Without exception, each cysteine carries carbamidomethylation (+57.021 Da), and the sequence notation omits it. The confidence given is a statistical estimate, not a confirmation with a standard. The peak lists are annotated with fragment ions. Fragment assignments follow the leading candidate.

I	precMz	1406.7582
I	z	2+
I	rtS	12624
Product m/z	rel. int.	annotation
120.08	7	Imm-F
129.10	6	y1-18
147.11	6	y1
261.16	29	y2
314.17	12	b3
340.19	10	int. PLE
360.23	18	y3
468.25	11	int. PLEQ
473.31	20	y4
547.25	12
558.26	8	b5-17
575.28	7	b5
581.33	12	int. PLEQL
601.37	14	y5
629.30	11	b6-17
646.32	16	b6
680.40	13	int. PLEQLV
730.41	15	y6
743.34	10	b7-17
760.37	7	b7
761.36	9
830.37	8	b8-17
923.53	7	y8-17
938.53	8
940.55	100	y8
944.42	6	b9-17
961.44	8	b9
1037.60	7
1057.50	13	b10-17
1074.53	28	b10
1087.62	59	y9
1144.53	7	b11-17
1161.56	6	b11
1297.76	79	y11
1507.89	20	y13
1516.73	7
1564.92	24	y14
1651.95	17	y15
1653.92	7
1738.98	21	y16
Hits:
  VDVFNANSNLSSGPLPIFPLEQLVNK, secure
Formula: C128H202N32O39
Precursor mass error: +7.5 ppm
Matched intensity: 93%
From protein: Villin-1 (VIL1, P09327)
Protein's organism: Homo sapiens
Neutral mass: 2811.502 Da
Order not fixed by the main ion series: V1-V3, F4-N5, S8-N9, P14-L15, P16-I17, P19-L20

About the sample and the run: The specimen is from Homo sapiens. Protease for the digest: trypsin. Fragmentation was carried out by HCD.